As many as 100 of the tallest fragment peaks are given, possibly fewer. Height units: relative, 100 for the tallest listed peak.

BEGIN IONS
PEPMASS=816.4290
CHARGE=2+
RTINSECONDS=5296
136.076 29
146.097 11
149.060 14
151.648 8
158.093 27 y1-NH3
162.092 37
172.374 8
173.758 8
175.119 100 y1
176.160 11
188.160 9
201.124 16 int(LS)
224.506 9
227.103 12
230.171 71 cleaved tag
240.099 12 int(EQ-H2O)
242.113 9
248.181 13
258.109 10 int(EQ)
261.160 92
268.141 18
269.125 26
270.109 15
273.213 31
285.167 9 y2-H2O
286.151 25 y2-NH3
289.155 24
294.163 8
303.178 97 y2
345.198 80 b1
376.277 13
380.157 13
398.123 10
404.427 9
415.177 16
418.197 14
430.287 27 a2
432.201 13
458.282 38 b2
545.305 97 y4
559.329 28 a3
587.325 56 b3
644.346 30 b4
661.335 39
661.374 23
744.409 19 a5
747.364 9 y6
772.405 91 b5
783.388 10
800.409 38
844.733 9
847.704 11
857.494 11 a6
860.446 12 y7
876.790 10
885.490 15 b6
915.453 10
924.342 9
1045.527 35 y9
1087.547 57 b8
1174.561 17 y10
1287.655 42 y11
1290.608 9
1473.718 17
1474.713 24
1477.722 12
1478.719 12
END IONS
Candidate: [TMT6plex]-DLEGQLSDLEQR
Confidence: almost certain, 99%
Close rivals: none
PTMs: a TMT 6/10/11-plex tag on the N-terminus; Elemental formula: C65[13C]4H115N18[15N]O26; Monoisotopic mass: 1630.8365 Da; Bonds covered: 9 of 11; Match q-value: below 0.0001; Protein: Homer protein homolog 1 (Homer1, Q9Z2Y3); Position in protein: 312-323; Taxon: Mus musculus; Precursor neutral mass: 1630.843 Da

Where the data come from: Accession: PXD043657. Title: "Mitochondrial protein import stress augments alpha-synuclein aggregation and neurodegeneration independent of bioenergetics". Source species: Mus musculus. Recorded for this sample: material: spinal cord, Triton X-100 insoluble fraction; extract: 0.5% Triton X-100 insoluble fraction. Proteins were digested with trypsin. Tandem mass spectra were obtained on Orbitrap Fusion Lumos.